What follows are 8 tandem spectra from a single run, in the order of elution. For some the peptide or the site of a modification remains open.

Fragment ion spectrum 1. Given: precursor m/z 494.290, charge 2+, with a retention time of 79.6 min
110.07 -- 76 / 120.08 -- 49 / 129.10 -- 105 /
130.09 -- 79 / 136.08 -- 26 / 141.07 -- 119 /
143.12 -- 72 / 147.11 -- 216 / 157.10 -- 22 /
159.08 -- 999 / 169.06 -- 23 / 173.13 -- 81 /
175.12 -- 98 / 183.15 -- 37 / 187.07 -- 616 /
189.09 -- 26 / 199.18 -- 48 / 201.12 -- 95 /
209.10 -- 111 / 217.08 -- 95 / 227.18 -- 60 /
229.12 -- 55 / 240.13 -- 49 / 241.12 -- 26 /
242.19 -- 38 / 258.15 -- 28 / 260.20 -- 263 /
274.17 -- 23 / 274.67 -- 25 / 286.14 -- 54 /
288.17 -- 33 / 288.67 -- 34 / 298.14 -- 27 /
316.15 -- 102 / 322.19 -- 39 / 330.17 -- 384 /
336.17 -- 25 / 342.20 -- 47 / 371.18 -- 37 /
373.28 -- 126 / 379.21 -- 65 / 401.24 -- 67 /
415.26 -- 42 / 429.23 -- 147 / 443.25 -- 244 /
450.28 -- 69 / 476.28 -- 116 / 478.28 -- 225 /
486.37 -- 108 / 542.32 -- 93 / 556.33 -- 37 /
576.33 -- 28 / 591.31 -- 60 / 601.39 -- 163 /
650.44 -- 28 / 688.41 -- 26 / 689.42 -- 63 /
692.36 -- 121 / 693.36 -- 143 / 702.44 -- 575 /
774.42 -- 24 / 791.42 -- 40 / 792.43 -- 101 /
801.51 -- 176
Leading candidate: DAVTDIIIK
ID confidence: near certain
Mods: none
Calculated monoisotopic mass: 986.5648 Da
Peptide ends: one end was not made by the enzyme
Assignments:
110.07 -- 76 = ? / 120.08 -- 49 = ? / 129.10 -- 105 = y_1-H2O /
130.09 -- 79 = y_1-NH3 / 136.08 -- 26 = ? / 141.07 -- 119 = ? /
143.12 -- 72 = ? / 147.11 -- 216 = y_1 / 157.10 -- 22 = ? /
159.08 -- 999 = a_2 / 169.06 -- 23 = b_2-H2O / 173.13 -- 81 = int(VT-CO) /
175.12 -- 98 = ? / 183.15 -- 37 = ? / 187.07 -- 616 = b_2 /
189.09 -- 26 = int(TD-CO) / 199.18 -- 48 = int(II-CO) / 201.12 -- 95 = int(VT) /
209.10 -- 111 = ? / 217.08 -- 95 = int(TD) / 227.18 -- 60 = int(II) /
229.12 -- 55 = int(DI) / 240.13 -- 49 = ? / 241.12 -- 26 = ? /
242.19 -- 38 = y_2-H2O / 258.15 -- 28 = a_3 / 260.20 -- 263 = y_2 /
274.17 -- 23 = ? / 274.67 -- 25 = ? / 286.14 -- 54 = b_3 /
288.17 -- 33 = ? / 288.67 -- 34 = ? / 298.14 -- 27 = int(VTD-H2O) /
316.15 -- 102 = int(VTD) / 322.19 -- 39 = ? / 330.17 -- 384 = int(TDI) /
336.17 -- 25 = ? / 342.20 -- 47 = int(DII) / 371.18 -- 37 = ? /
373.28 -- 126 = y_3 / 379.21 -- 65 = ? / 401.24 -- 67 = ? /
415.26 -- 42 = ? / 429.23 -- 147 = int(VTDI) / 443.25 -- 244 = int(TDII) /
450.28 -- 69 = ? / 476.28 -- 116 = ? / 478.28 -- 225 = ? /
486.37 -- 108 = y_4 / 542.32 -- 93 = ? / 556.33 -- 37 = ? /
576.33 -- 28 = ? / 591.31 -- 60 = ? / 601.39 -- 163 = y_5 /
650.44 -- 28 = ? / 688.41 -- 26 = ? / 689.42 -- 63 = ? /
692.36 -- 121 = ? / 693.36 -- 143 = ? / 702.44 -- 575 = y_6 /
774.42 -- 24 = ? / 791.42 -- 40 = ? / 792.43 -- 101 = ? /
801.51 -- 176 = y_7

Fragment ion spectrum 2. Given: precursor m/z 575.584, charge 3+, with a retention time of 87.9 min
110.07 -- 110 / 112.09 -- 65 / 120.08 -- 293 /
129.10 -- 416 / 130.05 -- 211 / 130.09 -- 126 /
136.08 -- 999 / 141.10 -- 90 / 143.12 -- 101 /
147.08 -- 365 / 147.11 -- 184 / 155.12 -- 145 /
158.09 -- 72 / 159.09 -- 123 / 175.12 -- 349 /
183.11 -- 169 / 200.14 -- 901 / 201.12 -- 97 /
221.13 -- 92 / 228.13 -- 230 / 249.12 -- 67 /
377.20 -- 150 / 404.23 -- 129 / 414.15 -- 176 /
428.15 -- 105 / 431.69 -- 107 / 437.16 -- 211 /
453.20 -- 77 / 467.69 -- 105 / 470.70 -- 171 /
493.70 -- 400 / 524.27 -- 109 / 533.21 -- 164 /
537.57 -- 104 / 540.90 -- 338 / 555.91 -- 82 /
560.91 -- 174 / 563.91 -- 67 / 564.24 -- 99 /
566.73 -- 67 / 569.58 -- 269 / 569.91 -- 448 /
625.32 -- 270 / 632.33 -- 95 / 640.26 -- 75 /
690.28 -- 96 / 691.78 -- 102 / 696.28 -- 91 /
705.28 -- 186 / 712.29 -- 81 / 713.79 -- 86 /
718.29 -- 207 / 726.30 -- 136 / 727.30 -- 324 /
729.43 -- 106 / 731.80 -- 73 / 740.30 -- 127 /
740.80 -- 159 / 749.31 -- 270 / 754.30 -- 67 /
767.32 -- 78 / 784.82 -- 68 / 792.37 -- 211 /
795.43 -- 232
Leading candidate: none found

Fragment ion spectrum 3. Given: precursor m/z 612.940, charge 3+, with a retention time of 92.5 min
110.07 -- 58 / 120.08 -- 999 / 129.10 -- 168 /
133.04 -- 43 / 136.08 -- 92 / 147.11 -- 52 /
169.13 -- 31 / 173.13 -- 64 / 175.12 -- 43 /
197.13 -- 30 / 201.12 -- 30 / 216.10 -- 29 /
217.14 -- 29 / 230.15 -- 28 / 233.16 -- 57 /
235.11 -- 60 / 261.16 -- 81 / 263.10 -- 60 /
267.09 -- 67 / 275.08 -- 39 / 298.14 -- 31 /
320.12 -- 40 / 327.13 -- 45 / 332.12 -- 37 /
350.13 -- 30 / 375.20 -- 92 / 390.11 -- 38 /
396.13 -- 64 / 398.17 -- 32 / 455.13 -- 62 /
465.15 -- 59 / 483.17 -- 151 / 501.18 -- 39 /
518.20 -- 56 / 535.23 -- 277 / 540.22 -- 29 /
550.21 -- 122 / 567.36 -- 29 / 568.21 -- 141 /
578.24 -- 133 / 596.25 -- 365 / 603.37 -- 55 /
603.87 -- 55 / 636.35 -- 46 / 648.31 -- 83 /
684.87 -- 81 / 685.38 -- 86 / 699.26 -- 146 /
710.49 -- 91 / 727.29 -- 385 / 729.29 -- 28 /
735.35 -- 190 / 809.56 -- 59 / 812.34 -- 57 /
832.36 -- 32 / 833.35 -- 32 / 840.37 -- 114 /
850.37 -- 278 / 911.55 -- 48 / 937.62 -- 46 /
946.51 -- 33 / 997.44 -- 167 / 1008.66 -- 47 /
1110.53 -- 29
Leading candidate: M[Oxidation]HE[Dehydrated]SLMLFDSIC[Carbamidomethyl]NNK
ID confidence: toss-up
Other contenders: M[Oxidation]HES[Dehydrated]LMLFDSIC[Carbamidomethyl]NNK [long shot]
Positional isomers that this scan does not fully resolve.
Assignments (top candidate):
110.07 -- 58 = Imm-H / 120.08 -- 999 = Imm-F / 129.10 -- 168 = y_1-H2O /
133.04 -- 43 = Imm-C(cam) / 136.08 -- 92 = ? / 147.11 -- 52 = y_1 /
169.13 -- 31 = ? / 173.13 -- 64 = int(SL-CO) / 175.12 -- 43 = ? /
197.13 -- 30 = ? / 201.12 -- 30 = int(SL) / 216.10 -- 29 = ? /
217.14 -- 29 = ? / 230.15 -- 28 = ? / 233.16 -- 57 = ? /
235.11 -- 60 = int(FD-CO) / 261.16 -- 81 = y_2 / 263.10 -- 60 = int(FD) /
267.09 -- 67 = b_2-H2O / 275.08 -- 39 = int(C[Carbamidomethyl]N) / 298.14 -- 31 = ? /
320.12 -- 40 = ? / 327.13 -- 45 = ? / 332.12 -- 37 = int(FDS-H2O) /
350.13 -- 30 = int(FDS) / 375.20 -- 92 = y_3 / 390.11 -- 38 = ? /
396.13 -- 64 = b_3 / 398.17 -- 32 = ? / 455.13 -- 62 = ? /
465.15 -- 59 = b_4-H2O / 483.17 -- 151 = b_4 / 501.18 -- 39 = ? /
518.20 -- 56 = y_4-NH3 / 535.23 -- 277 = y_4 / 540.22 -- 29 = ? /
550.21 -- 122 = ? / 567.36 -- 29 = ? / 568.21 -- 141 = ? /
578.24 -- 133 = b_5-H2O / 596.25 -- 365 = b_5 / 603.37 -- 55 = ? /
603.87 -- 55 = ? / 636.35 -- 46 = ? / 648.31 -- 83 = y_5 /
684.87 -- 81 = ? / 685.38 -- 86 = ? / 699.26 -- 146 = ? /
710.49 -- 91 = ? / 727.29 -- 385 = b_6 / 729.29 -- 28 = ? /
735.35 -- 190 = y_6 / 809.56 -- 59 = ? / 812.34 -- 57 = ? /
832.36 -- 32 = y_7-H2O / 833.35 -- 32 = y_7-NH3 / 840.37 -- 114 = b_7 /
850.37 -- 278 = y_7 / 911.55 -- 48 = ? / 937.62 -- 46 = ? /
946.51 -- 33 = ? / 997.44 -- 167 = y_8 / 1008.66 -- 47 = ? /
1110.53 -- 29 = y_9

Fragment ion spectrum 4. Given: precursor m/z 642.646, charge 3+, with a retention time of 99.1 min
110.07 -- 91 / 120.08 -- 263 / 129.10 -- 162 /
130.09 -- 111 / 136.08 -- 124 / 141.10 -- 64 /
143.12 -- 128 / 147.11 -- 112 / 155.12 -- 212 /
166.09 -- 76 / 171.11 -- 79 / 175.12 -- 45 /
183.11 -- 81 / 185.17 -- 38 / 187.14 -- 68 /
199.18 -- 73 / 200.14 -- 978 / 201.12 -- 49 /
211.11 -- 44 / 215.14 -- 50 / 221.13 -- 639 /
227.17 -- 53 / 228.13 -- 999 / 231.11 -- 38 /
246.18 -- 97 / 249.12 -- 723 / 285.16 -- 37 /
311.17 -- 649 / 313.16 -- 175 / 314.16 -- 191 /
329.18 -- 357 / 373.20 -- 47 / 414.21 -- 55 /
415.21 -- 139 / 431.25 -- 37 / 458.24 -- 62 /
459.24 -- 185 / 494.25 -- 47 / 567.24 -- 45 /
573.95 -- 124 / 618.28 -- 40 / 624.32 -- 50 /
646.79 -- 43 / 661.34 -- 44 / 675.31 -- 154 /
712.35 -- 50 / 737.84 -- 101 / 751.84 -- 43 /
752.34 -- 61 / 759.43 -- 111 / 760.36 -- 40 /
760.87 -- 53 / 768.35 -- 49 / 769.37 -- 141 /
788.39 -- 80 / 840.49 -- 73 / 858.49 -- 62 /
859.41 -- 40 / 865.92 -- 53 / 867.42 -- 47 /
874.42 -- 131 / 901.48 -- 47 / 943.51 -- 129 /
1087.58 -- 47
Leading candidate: M[Oxidation]QINAEEVVVGDLVEVK with a calcium ion in place of two protons (+37.947 Da) (unlocalised)
ID confidence: long shot
Assignments:
110.07 -- 91 = ? / 120.08 -- 263 = ? / 129.10 -- 162 = y_1-H2O /
130.09 -- 111 = y_1-NH3 / 136.08 -- 124 = ? / 141.10 -- 64 = ? /
143.12 -- 128 = ? / 147.11 -- 112 = y_1 / 155.12 -- 212 = ? /
166.09 -- 76 = ? / 171.11 -- 79 = ? / 175.12 -- 45 = ? /
183.11 -- 81 = ? / 185.17 -- 38 = ? / 187.14 -- 68 = ? /
199.18 -- 73 = ? / 200.14 -- 978 = ? / 201.12 -- 49 = ? /
211.11 -- 44 = ? / 215.14 -- 50 = ? / 221.13 -- 639 = ? /
227.17 -- 53 = ? / 228.13 -- 999 = ? / 231.11 -- 38 = ? /
246.18 -- 97 = y_2 / 249.12 -- 723 = ? / 285.16 -- 37 = ? /
311.17 -- 649 = ? / 313.16 -- 175 = ? / 314.16 -- 191 = ? /
329.18 -- 357 = ? / 373.20 -- 47 = ? / 414.21 -- 55 = ? /
415.21 -- 139 = ? / 431.25 -- 37 = ? / 458.24 -- 62 = ? /
459.24 -- 185 = ? / 494.25 -- 47 = ? / 567.24 -- 45 = ? /
573.95 -- 124 = ? / 618.28 -- 40 = ? / 624.32 -- 50 = ? /
646.79 -- 43 = ? / 661.34 -- 44 = ? / 675.31 -- 154 = ? /
712.35 -- 50 = y_13^2 / 737.84 -- 101 = ? / 751.84 -- 43 = ? /
752.34 -- 61 = ? / 759.43 -- 111 = y_7 / 760.36 -- 40 = ? /
760.87 -- 53 = y_14-NH3^2 / 768.35 -- 49 = ? / 769.37 -- 141 = y_14^2 /
788.39 -- 80 = ? / 840.49 -- 73 = ? / 858.49 -- 62 = y_8 /
859.41 -- 40 = ? / 865.92 -- 53 = ? / 867.42 -- 47 = ? /
874.42 -- 131 = ? / 901.48 -- 47 = ? / 943.51 -- 129 = ? /
1087.58 -- 47 = ?

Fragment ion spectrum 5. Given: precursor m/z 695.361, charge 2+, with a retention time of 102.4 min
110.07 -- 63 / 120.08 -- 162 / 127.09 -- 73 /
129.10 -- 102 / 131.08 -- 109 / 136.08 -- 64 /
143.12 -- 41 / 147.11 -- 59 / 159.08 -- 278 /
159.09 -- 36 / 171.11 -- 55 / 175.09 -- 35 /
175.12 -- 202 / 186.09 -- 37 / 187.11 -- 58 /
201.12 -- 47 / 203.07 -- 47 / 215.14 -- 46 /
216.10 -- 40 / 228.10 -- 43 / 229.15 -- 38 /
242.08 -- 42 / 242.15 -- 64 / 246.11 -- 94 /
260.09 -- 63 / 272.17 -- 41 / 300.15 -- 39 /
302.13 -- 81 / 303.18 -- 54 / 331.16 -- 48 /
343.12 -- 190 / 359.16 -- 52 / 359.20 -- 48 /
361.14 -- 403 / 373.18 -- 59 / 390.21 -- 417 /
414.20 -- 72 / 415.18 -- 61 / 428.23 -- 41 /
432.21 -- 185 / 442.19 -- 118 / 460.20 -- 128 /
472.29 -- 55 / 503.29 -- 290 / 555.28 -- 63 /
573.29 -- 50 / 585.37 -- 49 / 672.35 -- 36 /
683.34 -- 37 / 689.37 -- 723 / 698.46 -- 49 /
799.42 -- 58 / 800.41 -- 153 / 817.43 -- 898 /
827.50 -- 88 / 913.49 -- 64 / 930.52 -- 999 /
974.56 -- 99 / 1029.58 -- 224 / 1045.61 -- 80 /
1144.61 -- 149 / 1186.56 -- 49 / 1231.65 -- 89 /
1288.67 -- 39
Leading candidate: TGSDVLQWISQR
ID confidence: near certain
Mods: none
Calculated monoisotopic mass: 1388.7048 Da
Protein: Regulator of G-protein signaling 9 (RGS9, O46469)
Species: Bos taurus
Peptide ends: one end was not made by the enzyme
Assignments:
110.07 -- 63 = ? / 120.08 -- 162 = ? / 127.09 -- 73 = ? /
129.10 -- 102 = ? / 131.08 -- 109 = a_2 / 136.08 -- 64 = ? /
143.12 -- 41 = ? / 147.11 -- 59 = ? / 159.08 -- 278 = b_2 /
159.09 -- 36 = Imm-W / 171.11 -- 55 = ? / 175.09 -- 35 = ? /
175.12 -- 202 = y_1 / 186.09 -- 37 = ? / 187.11 -- 58 = ? /
201.12 -- 47 = int(IS) / 203.07 -- 47 = int(SD) / 215.14 -- 46 = ? /
216.10 -- 40 = int(SQ) / 228.10 -- 43 = b_3-H2O / 229.15 -- 38 = ? /
242.08 -- 42 = int(GSD-H2O) / 242.15 -- 64 = int(LQ) / 246.11 -- 94 = b_3 /
260.09 -- 63 = int(GSD) / 272.17 -- 41 = ? / 300.15 -- 39 = ? /
302.13 -- 81 = int(SDV) / 303.18 -- 54 = y_2 / 331.16 -- 48 = ? /
343.12 -- 190 = b_4-H2O / 359.16 -- 52 = int(GSDV) / 359.20 -- 48 = ? /
361.14 -- 403 = b_4 / 373.18 -- 59 = y_3-NH3 / 390.21 -- 417 = y_3 /
414.20 -- 72 = ? / 415.18 -- 61 = ? / 428.23 -- 41 = int(LQW) /
432.21 -- 185 = a_5 / 442.19 -- 118 = b_5-H2O / 460.20 -- 128 = b_5 /
472.29 -- 55 = ? / 503.29 -- 290 = y_4 / 555.28 -- 63 = b_6-H2O /
573.29 -- 50 = b_6 / 585.37 -- 49 = ? / 672.35 -- 36 = y_5-NH3 /
683.34 -- 37 = b_7-H2O / 689.37 -- 723 = y_5 / 698.46 -- 49 = ? /
799.42 -- 58 = y_6-H2O / 800.41 -- 153 = y_6-NH3 / 817.43 -- 898 = y_6 /
827.50 -- 88 = ? / 913.49 -- 64 = y_7-NH3 / 930.52 -- 999 = y_7 /
974.56 -- 99 = ? / 1029.58 -- 224 = y_8 / 1045.61 -- 80 = ? /
1144.61 -- 149 = y_9 / 1186.56 -- 49 = ? / 1231.65 -- 89 = y_10 /
1288.67 -- 39 = y_11

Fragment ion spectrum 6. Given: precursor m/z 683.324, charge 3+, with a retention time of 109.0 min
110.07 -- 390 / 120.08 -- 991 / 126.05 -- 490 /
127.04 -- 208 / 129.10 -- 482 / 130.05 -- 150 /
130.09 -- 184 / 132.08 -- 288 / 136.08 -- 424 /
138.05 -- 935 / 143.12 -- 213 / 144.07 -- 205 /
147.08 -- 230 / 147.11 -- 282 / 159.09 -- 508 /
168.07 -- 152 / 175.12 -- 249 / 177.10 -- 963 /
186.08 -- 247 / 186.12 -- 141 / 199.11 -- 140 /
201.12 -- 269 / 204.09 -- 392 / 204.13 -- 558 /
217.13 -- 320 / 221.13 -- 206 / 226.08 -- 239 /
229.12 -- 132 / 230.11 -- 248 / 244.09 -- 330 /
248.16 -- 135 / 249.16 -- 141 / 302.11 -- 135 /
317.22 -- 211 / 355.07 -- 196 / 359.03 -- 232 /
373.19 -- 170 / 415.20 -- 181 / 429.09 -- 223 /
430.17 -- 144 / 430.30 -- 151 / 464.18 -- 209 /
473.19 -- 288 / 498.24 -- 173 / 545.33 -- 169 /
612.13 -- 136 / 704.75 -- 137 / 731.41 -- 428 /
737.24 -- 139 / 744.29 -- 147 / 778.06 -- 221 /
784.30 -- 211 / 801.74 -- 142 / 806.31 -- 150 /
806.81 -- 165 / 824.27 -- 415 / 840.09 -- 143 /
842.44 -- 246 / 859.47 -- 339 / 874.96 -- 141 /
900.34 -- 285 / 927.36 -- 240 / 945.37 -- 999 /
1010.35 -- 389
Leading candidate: [Carbamidomethyl]-FGEEHSSNPFQWDLIGK
ID confidence: toss-up
Other contenders: FGEEH[Carbamidomethyl]SSNPFQWDLIGK [long shot]
Positional isomers that this scan does not fully resolve.
Assignments (top candidate):
110.07 -- 390 = Imm-H / 120.08 -- 991 = Imm-F / 126.05 -- 490 = ? /
127.04 -- 208 = ? / 129.10 -- 482 = y_1-H2O / 130.05 -- 150 = ? /
130.09 -- 184 = y_1-NH3 / 132.08 -- 288 = ? / 136.08 -- 424 = ? /
138.05 -- 935 = ? / 143.12 -- 213 = ? / 144.07 -- 205 = ? /
147.08 -- 230 = ? / 147.11 -- 282 = y_1 / 159.09 -- 508 = Imm-W /
168.07 -- 152 = ? / 175.12 -- 249 = ? / 177.10 -- 963 = a_1 /
186.08 -- 247 = ? / 186.12 -- 141 = y_2-H2O / 199.11 -- 140 = ? /
201.12 -- 269 = ? / 204.09 -- 392 = ? / 204.13 -- 558 = y_2 /
217.13 -- 320 = ? / 221.13 -- 206 = ? / 226.08 -- 239 = ? /
229.12 -- 132 = ? / 230.11 -- 248 = ? / 244.09 -- 330 = ? /
248.16 -- 135 = ? / 249.16 -- 141 = ? / 302.11 -- 135 = ? /
317.22 -- 211 = y_3 / 355.07 -- 196 = ? / 359.03 -- 232 = ? /
373.19 -- 170 = int(PFQ) / 415.20 -- 181 = int(WDL) / 429.09 -- 223 = ? /
430.17 -- 144 = int(QWD) / 430.30 -- 151 = y_4 / 464.18 -- 209 = b_8-H2O^2 /
473.19 -- 288 = b_8^2 / 498.24 -- 173 = ? / 545.33 -- 169 = y_5 /
612.13 -- 136 = ? / 704.75 -- 137 = ? / 731.41 -- 428 = y_6 /
737.24 -- 139 = ? / 744.29 -- 147 = b_6 / 778.06 -- 221 = ? /
784.30 -- 211 = ? / 801.74 -- 142 = ? / 806.31 -- 150 = ? /
806.81 -- 165 = ? / 824.27 -- 415 = ? / 840.09 -- 143 = ? /
842.44 -- 246 = y_7-NH3 / 859.47 -- 339 = y_7 / 874.96 -- 141 = ? /
900.34 -- 285 = ? / 927.36 -- 240 = b_8-H2O / 945.37 -- 999 = b_8 /
1010.35 -- 389 = ?

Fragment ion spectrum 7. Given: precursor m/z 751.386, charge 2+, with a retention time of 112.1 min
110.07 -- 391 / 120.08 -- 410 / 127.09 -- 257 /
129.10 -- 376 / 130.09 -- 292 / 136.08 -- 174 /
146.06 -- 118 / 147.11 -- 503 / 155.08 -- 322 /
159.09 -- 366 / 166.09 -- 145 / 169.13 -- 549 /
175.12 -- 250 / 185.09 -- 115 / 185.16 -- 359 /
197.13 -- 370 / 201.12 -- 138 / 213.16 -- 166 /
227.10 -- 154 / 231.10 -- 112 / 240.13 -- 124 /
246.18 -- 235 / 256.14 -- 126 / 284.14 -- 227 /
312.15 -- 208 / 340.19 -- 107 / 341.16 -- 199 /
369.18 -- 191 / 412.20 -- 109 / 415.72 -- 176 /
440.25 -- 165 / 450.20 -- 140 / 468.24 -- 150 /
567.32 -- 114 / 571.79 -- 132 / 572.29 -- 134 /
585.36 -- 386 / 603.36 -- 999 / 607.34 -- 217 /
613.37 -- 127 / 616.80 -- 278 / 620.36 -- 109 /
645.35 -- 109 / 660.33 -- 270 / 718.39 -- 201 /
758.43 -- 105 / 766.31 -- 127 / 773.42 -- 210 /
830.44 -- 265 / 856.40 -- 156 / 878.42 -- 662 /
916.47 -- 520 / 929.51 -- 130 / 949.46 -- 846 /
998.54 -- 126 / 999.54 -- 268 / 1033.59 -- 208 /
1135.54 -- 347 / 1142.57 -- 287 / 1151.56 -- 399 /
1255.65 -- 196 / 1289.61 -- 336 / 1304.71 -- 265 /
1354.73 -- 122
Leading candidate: VLGPWAC[Carbamidomethyl]DPIFAR
ID confidence: near certain
Mods: carbamidomethylation on C7
Calculated monoisotopic mass: 1500.7548 Da
Protein: Retinal guanylyl cyclase 1 (GUCY2D, P55203)
Species: Bos taurus
Peptide ends: one end was not made by the enzyme
Assignments:
110.07 -- 391 = ? / 120.08 -- 410 = Imm-F / 127.09 -- 257 = ? /
129.10 -- 376 = ? / 130.09 -- 292 = ? / 136.08 -- 174 = ? /
146.06 -- 118 = ? / 147.11 -- 503 = ? / 155.08 -- 322 = ? /
159.09 -- 366 = Imm-W / 166.09 -- 145 = ? / 169.13 -- 549 = ? /
175.12 -- 250 = y_1 / 185.09 -- 115 = ? / 185.16 -- 359 = a_2 /
197.13 -- 370 = ? / 201.12 -- 138 = ? / 213.16 -- 166 = b_2 /
227.10 -- 154 = ? / 231.10 -- 112 = ? / 240.13 -- 124 = ? /
246.18 -- 235 = ? / 256.14 -- 126 = ? / 284.14 -- 227 = ? /
312.15 -- 208 = ? / 340.19 -- 107 = ? / 341.16 -- 199 = int(GPW) /
369.18 -- 191 = ? / 412.20 -- 109 = int(GPWA) / 415.72 -- 176 = ? /
440.25 -- 165 = ? / 450.20 -- 140 = ? / 468.24 -- 150 = ? /
567.32 -- 114 = ? / 571.79 -- 132 = ? / 572.29 -- 134 = ? /
585.36 -- 386 = ? / 603.36 -- 999 = y_5 / 607.34 -- 217 = ? /
613.37 -- 127 = ? / 616.80 -- 278 = y_10^2 / 620.36 -- 109 = ? /
645.35 -- 109 = ? / 660.33 -- 270 = ? / 718.39 -- 201 = y_6 /
758.43 -- 105 = ? / 766.31 -- 127 = ? / 773.42 -- 210 = ? /
830.44 -- 265 = ? / 856.40 -- 156 = ? / 878.42 -- 662 = y_7 /
916.47 -- 520 = ? / 929.51 -- 130 = ? / 949.46 -- 846 = y_8 /
998.54 -- 126 = ? / 999.54 -- 268 = ? / 1033.59 -- 208 = ? /
1135.54 -- 347 = y_9 / 1142.57 -- 287 = ? / 1151.56 -- 399 = ? /
1255.65 -- 196 = ? / 1289.61 -- 336 = y_11 / 1304.71 -- 265 = ? /
1354.73 -- 122 = ?

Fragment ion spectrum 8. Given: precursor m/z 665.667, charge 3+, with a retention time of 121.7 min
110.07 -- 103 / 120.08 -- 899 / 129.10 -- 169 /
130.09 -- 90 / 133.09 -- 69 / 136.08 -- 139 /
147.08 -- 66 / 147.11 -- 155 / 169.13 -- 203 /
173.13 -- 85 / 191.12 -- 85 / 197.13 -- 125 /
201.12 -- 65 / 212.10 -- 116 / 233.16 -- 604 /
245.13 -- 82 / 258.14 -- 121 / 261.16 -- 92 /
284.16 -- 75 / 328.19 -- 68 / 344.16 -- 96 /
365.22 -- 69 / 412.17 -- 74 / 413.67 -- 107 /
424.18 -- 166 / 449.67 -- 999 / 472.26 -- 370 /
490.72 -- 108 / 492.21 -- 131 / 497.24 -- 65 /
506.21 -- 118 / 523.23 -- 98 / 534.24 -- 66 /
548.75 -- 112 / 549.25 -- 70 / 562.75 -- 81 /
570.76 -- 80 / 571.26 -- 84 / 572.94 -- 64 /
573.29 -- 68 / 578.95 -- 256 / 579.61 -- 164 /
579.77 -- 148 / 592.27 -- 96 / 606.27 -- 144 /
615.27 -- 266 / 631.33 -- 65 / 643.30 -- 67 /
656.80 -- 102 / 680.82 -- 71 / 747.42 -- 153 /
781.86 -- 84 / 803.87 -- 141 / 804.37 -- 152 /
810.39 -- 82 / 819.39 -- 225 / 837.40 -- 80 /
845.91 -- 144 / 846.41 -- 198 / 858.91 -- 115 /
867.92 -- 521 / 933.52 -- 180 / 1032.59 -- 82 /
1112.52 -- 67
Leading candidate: IFPGDTILETGEVIPPMK with a calcium ion in place of two protons (+37.947 Da) (unlocalised)
ID confidence: toss-up
Assignments:
110.07 -- 103 = ? / 120.08 -- 899 = Imm-F / 129.10 -- 169 = y_1-H2O /
130.09 -- 90 = y_1-NH3 / 133.09 -- 69 = ? / 136.08 -- 139 = ? /
147.08 -- 66 = ? / 147.11 -- 155 = y_1 / 169.13 -- 203 = ? /
173.13 -- 85 = ? / 191.12 -- 85 = ? / 197.13 -- 125 = ? /
201.12 -- 65 = ? / 212.10 -- 116 = ? / 233.16 -- 604 = a_2 /
245.13 -- 82 = ? / 258.14 -- 121 = ? / 261.16 -- 92 = b_2 /
284.16 -- 75 = ? / 328.19 -- 68 = ? / 344.16 -- 96 = ? /
365.22 -- 69 = ? / 412.17 -- 74 = ? / 413.67 -- 107 = ? /
424.18 -- 166 = ? / 449.67 -- 999 = ? / 472.26 -- 370 = y_4 /
490.72 -- 108 = ? / 492.21 -- 131 = ? / 497.24 -- 65 = ? /
506.21 -- 118 = ? / 523.23 -- 98 = ? / 534.24 -- 66 = ? /
548.75 -- 112 = ? / 549.25 -- 70 = ? / 562.75 -- 81 = ? /
570.76 -- 80 = ? / 571.26 -- 84 = ? / 572.94 -- 64 = ? /
573.29 -- 68 = ? / 578.95 -- 256 = y_16^3 / 579.61 -- 164 = ? /
579.77 -- 148 = ? / 592.27 -- 96 = ? / 606.27 -- 144 = ? /
615.27 -- 266 = ? / 631.33 -- 65 = ? / 643.30 -- 67 = ? /
656.80 -- 102 = ? / 680.82 -- 71 = ? / 747.42 -- 153 = ? /
781.86 -- 84 = ? / 803.87 -- 141 = ? / 804.37 -- 152 = ? /
810.39 -- 82 = y_15-H2O^2 / 819.39 -- 225 = y_15^2 / 837.40 -- 80 = ? /
845.91 -- 144 = ? / 846.41 -- 198 = ? / 858.91 -- 115 = y_16-H2O^2 /
867.92 -- 521 = y_16^2 / 933.52 -- 180 = ? / 1032.59 -- 82 = ? /
1112.52 -- 67 = ?

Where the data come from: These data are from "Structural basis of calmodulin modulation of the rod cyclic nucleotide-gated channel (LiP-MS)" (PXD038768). Sample species: Bos taurus. Limited proteolysis coupled to mass spectrometry (LiP-MS) was used to map structural changes in the rod cyclic nucleotide-gated channel when it binds calmodulin, directly in native bovine rod outer segment membranes. Membrane suspensions were incubated with increasing amounts of calmodulin (0-3 ug) and briefly digested with proteinase K (LiP), or mock-treated with water as trypsin-only controls, in quadruplicates. Rod outer segments in LiP buffer, calmodulin titration, 5 min proteinase K or water, boiled, deoxycholate, TCEP/iodoacetamide, trypsin/Lys-C, C18 cleanup; Easy-nLC 1200 C18 120 min gradient, Orbitrap Exploris 480, 41-window DIA; pooled DDA for library. Enzymatic digestion was performed using trypsin. Recorded with HCD fragmentation (instrument: Orbitrap Exploris 480).